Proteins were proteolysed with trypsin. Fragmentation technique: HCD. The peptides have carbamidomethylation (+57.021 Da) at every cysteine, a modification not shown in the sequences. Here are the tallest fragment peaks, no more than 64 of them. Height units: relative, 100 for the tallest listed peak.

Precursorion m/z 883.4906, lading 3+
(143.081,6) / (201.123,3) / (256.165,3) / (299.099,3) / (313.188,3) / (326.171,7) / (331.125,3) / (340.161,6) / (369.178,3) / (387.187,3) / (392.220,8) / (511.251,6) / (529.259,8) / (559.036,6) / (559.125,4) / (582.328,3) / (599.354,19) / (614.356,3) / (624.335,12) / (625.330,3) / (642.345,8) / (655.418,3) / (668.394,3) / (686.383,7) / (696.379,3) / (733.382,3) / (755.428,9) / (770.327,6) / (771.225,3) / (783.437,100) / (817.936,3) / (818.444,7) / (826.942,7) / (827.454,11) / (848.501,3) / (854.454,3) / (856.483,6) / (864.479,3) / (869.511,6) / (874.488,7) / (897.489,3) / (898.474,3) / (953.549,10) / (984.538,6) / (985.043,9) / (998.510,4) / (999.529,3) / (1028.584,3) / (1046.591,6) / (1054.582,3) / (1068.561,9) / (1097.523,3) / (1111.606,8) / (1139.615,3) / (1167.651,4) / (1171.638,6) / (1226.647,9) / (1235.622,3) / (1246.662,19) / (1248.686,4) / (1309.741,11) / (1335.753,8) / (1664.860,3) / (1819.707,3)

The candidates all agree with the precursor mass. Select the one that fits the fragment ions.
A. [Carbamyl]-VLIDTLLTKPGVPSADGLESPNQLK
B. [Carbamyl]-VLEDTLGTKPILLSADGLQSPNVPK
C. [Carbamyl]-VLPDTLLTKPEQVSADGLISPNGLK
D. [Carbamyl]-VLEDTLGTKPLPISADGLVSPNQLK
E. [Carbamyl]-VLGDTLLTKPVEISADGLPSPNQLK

E. The matched b and y ions number 4 for A, 2 for B, 4 for C, 4 for D and 17 for E.

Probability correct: 99%
Fragment matches:
599.354 → y5
686.383 → y6
783.437 → y7
392.220 → y7^2+
953.549 → y9
1068.561 → y10
1139.615 → y11
1226.647 → y12
1664.860 → y16
143.081 → b1
256.165 → b2
313.188 → b3
529.259 → b5
642.345 → b6
755.428 → b7
856.483 → b8
1309.741 → b12
582.328 → y5-NH3
511.251 → b5-H2O
624.335 → b6-H2O
201.123 → internal-IS
326.171 → internal-PVE
331.125 → internal-SADG
340.161 → internal-PNQ
387.187 → internal-LGDT